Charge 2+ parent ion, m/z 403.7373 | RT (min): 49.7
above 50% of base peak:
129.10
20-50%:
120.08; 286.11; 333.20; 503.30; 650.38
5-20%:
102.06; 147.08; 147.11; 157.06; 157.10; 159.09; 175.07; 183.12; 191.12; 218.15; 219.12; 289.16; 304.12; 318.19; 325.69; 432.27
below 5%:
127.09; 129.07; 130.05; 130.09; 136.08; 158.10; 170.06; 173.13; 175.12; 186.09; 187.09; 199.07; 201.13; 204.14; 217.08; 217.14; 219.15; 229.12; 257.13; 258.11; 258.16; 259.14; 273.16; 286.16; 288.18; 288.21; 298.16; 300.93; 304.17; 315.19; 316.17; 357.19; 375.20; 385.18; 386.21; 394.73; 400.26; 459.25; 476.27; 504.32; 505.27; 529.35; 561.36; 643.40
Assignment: GVFAVWK
Reliability: confident
PTMs: none
Formula: C41H59N9O8
Calculated monoisotopic mass: 805.4487 Da
Precursor mass error: +14.1 ppm
Bonds covered: 5 of 6
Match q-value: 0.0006
Residues whose order the peaks leave open: G1-V2
Labelled peaks:
m/z 120.08: immonium F
m/z 129.10: a2
m/z 130.09: y1-NH3
m/z 147.11: y1
m/z 157.10: b2
m/z 159.09: immonium W
m/z 191.12: internal FA-CO
m/z 219.12: internal FA
m/z 286.16: b3-H2O
m/z 304.17: b3
m/z 315.19: y2-H2O
m/z 316.17: y2-NH3
m/z 318.19: internal VFA
m/z 325.69: y5 2+
m/z 333.20: y2
m/z 394.73: precursor-H2O 2+
m/z 432.27: y3
m/z 503.30: y4
m/z 650.38: y5

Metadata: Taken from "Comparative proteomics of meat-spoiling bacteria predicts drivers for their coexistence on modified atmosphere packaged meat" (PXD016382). Recorded for this sample: material: bacterial cells; medium: meat simulation medium; time: exponential growth phase. The digesting enzyme was trypsin. Peptides were fragmented with HCD and the spectra were recorded on Q Exactive HF-X.